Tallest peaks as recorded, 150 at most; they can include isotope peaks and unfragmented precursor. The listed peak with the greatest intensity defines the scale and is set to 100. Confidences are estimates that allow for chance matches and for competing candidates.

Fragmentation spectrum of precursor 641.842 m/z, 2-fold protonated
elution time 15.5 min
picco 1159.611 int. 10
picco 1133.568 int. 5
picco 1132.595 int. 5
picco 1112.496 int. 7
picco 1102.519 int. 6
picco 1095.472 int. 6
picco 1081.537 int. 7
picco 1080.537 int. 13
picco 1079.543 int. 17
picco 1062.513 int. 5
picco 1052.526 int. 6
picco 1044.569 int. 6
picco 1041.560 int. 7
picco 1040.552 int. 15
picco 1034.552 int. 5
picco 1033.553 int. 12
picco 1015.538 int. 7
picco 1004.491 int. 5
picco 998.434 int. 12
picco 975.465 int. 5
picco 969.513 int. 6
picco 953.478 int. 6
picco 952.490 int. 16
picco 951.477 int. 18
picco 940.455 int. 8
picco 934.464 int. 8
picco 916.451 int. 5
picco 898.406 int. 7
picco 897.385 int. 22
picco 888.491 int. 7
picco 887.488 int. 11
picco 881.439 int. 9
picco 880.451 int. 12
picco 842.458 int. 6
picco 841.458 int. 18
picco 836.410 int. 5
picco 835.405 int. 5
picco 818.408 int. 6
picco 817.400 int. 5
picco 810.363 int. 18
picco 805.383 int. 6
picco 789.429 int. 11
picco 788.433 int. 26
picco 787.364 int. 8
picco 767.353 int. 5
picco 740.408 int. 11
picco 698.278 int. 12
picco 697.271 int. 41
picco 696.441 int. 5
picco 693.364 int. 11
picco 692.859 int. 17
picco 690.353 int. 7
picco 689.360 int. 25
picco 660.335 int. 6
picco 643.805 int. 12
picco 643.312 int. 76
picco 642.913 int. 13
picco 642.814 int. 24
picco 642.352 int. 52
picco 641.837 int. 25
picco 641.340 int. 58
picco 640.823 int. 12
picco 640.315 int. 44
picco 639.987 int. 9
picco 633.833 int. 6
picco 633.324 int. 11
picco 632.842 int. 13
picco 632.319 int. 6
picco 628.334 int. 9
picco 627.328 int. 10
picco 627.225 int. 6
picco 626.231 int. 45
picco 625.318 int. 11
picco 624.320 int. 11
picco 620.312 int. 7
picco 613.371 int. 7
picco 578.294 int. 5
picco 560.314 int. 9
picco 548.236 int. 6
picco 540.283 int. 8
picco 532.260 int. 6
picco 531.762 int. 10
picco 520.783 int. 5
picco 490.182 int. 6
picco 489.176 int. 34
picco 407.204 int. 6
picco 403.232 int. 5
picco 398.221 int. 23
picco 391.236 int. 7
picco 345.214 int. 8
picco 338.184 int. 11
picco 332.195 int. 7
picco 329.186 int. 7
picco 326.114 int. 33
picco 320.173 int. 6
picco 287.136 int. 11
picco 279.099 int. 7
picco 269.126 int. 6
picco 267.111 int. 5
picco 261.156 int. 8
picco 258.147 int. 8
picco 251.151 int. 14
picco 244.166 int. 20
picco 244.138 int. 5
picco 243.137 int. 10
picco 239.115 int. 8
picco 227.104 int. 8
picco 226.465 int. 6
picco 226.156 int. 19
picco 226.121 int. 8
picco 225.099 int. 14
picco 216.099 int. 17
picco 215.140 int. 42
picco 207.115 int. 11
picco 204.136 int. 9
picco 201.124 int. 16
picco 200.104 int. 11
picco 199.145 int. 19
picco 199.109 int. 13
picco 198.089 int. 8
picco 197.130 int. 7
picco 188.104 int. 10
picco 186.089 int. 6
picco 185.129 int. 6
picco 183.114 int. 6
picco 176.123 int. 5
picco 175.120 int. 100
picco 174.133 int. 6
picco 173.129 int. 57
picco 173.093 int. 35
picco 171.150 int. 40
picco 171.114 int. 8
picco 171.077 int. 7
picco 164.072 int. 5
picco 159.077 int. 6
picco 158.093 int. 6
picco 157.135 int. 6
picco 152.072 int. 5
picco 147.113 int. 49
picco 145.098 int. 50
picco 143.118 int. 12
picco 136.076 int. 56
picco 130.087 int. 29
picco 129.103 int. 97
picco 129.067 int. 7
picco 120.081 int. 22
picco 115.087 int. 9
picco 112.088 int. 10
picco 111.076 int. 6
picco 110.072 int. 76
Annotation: 147.113 is y1, 261.156 is y2, 332.195 is y3, 403.232 is y4, 540.283 is y5, 627.328 is y6, 740.408 is y7, 841.458 is y8, 969.513 is y9, 1040.552 is y10, 520.783 is y10²⁺, 243.137 is b2, 880.451 is b8, 951.477 is b9, 129.103 is y1-H2O, 130.087 is y1-NH3, 934.464 is b9-NH3, 215.140 is a2, 632.842 is precursor-H2O²⁺, 633.324 is precursor-NH3²⁺, 320.173 is int(ISH-H2O), 338.184 is int(ISH), 110.072 is H immonium, 111.076 is H immonium+i, 842.458 is y8+i, 1041.560 is y10+i
Matches: {"EIAQTISHAANK": "secure"}
Molecular formula: C54H91N17O19
Calculated monoisotopic mass: 1281.6677 Da
Matched intensity: 22%
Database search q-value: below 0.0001
Observed mass: 1281.669 Da

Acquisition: Digestion: trypsin. Fragmentation | HCD.